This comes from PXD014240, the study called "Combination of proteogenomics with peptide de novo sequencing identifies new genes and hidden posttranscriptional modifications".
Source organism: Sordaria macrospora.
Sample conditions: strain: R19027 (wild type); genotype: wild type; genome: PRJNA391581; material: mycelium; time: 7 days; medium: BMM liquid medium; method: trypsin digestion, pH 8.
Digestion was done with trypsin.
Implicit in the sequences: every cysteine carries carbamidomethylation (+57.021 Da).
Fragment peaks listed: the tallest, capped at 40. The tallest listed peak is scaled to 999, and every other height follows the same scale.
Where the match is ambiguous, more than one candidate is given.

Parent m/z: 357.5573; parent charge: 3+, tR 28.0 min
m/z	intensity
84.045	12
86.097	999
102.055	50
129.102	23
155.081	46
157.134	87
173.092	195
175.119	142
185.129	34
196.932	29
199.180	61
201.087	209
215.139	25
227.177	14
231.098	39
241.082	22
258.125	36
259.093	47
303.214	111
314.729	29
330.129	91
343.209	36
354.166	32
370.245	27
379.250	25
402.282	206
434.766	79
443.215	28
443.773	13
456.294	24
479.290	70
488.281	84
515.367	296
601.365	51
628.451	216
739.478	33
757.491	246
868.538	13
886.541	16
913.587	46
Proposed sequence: IAEELLVKR [0.99]
PTMs: none
Calculated monoisotopic mass: 1069.6495 Da
Precursor mass error: +0.5 ppm
Matched intensity: 88%
Protein match: Cytochrome P450 (SMACR_07502, A0A8S8ZDS4)
Residues whose order the peaks leave open: none
Peak identities: 86.097 = imm. L/I; 515.367 = y4; 757.491 = y6; 628.451 = y5; 201.087 = int AE; 402.282 = y3; 173.092 = int AE-CO; 175.119 = y1; 303.214 = y2; 330.129 = int AEE; 157.134 = a2; 434.766 = y7-H2O²⁺; 479.290 = y8²⁺; 199.180 = int LL-CO; 102.055 = imm. E; 259.093 = int EE; 231.098 = int EE-CO; 185.129 = b2; 739.478 = y6-H2O; 314.729 = y5²⁺; 443.215 = b4; 370.245 = y6-H2O²⁺; 379.250 = y6²⁺; 241.082 = int EE-H2O; 886.541 = y7; 227.177 = int LL; 443.773 = y7²⁺; 84.045 = imm. E-H2O